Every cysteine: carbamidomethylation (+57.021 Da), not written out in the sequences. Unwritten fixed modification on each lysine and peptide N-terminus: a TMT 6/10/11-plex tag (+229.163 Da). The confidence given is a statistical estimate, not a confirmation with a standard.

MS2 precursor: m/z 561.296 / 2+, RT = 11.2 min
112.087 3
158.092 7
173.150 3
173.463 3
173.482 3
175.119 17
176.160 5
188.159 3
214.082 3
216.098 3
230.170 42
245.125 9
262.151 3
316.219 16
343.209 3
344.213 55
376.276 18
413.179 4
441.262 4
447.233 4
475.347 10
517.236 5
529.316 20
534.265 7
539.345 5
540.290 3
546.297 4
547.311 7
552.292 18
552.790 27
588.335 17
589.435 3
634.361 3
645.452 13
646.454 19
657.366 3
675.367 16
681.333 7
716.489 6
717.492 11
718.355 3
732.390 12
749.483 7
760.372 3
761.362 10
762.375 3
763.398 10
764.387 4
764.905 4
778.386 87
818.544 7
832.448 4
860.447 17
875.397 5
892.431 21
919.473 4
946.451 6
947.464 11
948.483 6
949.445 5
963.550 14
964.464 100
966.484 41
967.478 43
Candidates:
1. NPFSGQSR - 0.90
Bond coverage: 7 of 7 | Species: Chlamydomonas reinhardtii
Peak identities: imm(R-NH3) 112.087, y(1)-NH3 158.092, y(1) 175.119, int QS 216.098, tag ion 230.170, y(2)-NH3 245.125, y(2) 262.151, a(1) 316.219, b(1) 344.213, y(4) 447.233, y(5)-NH3 517.236, y(5) 534.265, p-H2O++ 552.292, p-NH3++ 552.790, b(3) 588.335, b(4) 675.367, y(6) 681.333, b(5) 732.390, y(7)-H2O 760.372, y(7)-NH3 761.362, y(7) 778.386, a(6) 832.448, b(6) 860.447

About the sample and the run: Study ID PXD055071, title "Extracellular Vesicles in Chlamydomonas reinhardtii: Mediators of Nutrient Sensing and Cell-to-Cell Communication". This sample is of Chlamydomonas reinhardtii origin. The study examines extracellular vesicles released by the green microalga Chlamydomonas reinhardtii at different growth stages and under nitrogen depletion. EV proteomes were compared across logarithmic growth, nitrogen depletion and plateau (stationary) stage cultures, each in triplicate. Conditions of this sample: material: extracellular vesicles from culture medium. The peptides result from digestion with trypsin. Instrument: Orbitrap Fusion; fragmentation: HCD.